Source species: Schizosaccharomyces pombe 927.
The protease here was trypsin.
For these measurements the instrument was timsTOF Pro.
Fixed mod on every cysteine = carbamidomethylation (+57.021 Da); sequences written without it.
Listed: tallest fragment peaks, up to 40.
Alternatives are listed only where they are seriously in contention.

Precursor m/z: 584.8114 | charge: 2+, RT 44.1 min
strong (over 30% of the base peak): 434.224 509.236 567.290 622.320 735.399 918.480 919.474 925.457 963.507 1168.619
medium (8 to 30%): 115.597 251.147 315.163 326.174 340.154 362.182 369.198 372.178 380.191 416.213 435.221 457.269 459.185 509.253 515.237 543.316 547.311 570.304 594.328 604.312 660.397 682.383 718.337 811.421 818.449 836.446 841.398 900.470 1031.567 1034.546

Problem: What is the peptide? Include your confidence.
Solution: HIEEIITEGK
Confidence: 0.99

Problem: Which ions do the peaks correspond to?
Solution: 1168.619: p, 622.320: b_5, 509.236: b_4, 918.480: y_8, 434.224: y_4, 735.399: b_6, 362.182: b_3-H2O, 416.213: y_4-H2O, 660.397: y_6, 594.328: a_5, 380.191: b_3, 836.446: b_7, 251.147: b_2, 1031.567: y_9, 315.163: y_3-H2O, 818.449: b_7-H2O, 457.269: int EIIT, 900.470: y_8-H2O, 372.178: int IEE, 547.311: y_5, 604.312: b_5-H2O

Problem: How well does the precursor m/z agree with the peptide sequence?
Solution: -4.5 ppm, based on a calculated m/z of 584.8141.

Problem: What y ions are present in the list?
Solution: y4, y5, y6, y8 and y9.